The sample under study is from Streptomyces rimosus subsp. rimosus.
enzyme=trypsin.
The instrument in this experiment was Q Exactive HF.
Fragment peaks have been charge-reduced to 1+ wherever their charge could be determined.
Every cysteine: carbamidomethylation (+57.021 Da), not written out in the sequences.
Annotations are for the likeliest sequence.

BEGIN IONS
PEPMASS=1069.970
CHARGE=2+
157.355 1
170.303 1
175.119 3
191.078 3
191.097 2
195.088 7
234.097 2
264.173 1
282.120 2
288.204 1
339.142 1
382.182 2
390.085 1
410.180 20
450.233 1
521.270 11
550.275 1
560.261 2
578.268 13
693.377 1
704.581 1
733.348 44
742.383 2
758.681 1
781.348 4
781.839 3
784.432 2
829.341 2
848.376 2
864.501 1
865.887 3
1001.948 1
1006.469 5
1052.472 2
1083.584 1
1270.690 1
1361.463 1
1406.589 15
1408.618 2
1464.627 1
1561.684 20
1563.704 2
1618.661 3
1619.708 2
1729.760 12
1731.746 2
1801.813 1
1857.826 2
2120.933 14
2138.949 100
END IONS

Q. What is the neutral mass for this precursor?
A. 2137.925 Da, found by subtracting 1.00728 from the m/z and multiplying the difference by 2.

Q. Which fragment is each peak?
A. 175.119 = y1 +R, 450.233 = y4 +TSS, 521.270 = y5 +A, 733.348 = y7 +PD, 848.376 = y8 +D, 1464.627 = y15, 1561.684 = y16 +P, 781.348 = y16++, 1729.760 = y18 +PA, 1857.826 = y20 +GA, 195.088 = b2 +HG, 282.120 = b3 +S, 339.142 = b4 +G, 410.180 = b5 +A, 578.268 = b7 +PA, 1406.589 = b16, 1618.661 = b18 +PD, 560.261 = b7-H2O, 382.182 = a5, 550.275 = a7, 2138.949 = precursor

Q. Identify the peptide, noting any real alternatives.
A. HGSGAPAPGGESGTQDPDATSSR (confident, 99%)